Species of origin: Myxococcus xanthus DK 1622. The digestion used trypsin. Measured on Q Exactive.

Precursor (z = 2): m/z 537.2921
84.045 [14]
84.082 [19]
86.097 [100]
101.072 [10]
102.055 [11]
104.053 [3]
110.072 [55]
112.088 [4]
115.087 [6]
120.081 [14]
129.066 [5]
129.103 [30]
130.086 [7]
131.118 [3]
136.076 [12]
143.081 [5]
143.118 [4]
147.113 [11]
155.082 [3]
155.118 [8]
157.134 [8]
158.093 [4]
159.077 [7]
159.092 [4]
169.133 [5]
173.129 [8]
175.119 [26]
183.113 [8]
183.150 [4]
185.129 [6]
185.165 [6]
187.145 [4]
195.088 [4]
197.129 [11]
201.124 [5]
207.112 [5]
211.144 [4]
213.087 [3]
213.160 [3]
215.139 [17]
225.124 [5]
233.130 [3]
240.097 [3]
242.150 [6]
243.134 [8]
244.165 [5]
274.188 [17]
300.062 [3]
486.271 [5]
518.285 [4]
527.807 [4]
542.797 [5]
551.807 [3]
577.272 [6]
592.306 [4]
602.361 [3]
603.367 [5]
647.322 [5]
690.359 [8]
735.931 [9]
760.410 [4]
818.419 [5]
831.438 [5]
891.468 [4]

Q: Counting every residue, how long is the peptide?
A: It contains 9 residues.

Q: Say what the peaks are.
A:
- immonium E-H2O, 84.045
- immonium L/I, 86.097
- immonium Q, 101.072
- immonium E, 102.055
- immonium R-NH3, 112.088
- a2, 115.087
- b2, 143.081
- y1-NH3, 158.093
- y1, 175.119
- y4, 577.272
- y5, 690.359
- y6, 818.419

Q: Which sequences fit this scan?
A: AALQLEC[Carbamidomethyl]LR 0.90

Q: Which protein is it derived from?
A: SWIM zinc finger domain protein (MXAN_0141, Q1DFZ9), residues 390 to 398.

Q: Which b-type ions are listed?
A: b2.

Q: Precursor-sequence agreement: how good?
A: Expected m/z 537.2922; deviation -0.2 ppm.

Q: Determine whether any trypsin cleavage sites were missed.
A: Missed cleavages: none.